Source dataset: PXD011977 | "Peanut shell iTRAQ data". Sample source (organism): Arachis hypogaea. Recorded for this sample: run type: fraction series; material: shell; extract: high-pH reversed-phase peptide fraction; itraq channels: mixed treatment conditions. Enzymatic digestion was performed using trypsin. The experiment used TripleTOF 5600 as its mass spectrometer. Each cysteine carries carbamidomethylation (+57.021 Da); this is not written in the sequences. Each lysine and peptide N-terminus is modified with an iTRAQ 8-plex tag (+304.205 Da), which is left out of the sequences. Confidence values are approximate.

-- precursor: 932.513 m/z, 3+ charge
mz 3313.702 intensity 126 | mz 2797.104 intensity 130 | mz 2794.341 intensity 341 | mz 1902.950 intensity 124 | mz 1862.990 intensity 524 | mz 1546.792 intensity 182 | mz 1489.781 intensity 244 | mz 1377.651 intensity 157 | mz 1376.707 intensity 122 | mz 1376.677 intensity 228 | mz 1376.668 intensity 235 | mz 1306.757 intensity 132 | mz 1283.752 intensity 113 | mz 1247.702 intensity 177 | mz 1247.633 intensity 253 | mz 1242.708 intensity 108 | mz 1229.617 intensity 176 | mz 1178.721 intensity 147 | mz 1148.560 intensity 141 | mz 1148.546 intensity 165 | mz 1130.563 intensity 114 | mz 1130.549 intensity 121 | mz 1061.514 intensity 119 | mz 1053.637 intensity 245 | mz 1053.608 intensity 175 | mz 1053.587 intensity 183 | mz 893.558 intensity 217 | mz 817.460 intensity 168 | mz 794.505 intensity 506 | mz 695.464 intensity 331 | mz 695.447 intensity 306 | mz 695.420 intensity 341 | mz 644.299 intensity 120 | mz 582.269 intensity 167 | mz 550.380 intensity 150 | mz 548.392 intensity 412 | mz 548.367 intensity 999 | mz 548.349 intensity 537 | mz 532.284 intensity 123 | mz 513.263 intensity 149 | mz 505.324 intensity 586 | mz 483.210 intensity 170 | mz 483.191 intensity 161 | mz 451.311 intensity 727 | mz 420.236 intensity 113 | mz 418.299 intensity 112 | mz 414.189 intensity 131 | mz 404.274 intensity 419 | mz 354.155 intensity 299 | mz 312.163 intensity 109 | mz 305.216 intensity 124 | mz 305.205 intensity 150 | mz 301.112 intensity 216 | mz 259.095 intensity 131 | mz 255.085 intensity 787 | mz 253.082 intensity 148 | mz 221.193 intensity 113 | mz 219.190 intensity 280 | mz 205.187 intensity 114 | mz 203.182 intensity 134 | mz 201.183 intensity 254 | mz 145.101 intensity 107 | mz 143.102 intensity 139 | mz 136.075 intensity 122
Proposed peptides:
  VTPSGADESVEIGAGDLVVFPK, 0.99
Modifications: only the fixed ones; Molecular formula: C111[13C]14H203N29[15N]2O40; Monoisotopic mass: 2794.5214 Da; Matched intensity: 40%
Identified fragments: y2 548.367 | y1 451.311 | b2 505.324 | y4 794.505 | b1 404.274 | y3 695.447 | b10 1247.633 | b12 1489.781 | b11 1376.677 | y5 893.558 | int GAGD 301.112 | b13 1546.792 | b10-18 1229.617 | b6 817.460 | y8 1178.721 | b9 1148.560 | y10 1306.757 | b17 1902.950 | b8 1061.514 | b9-18 1130.563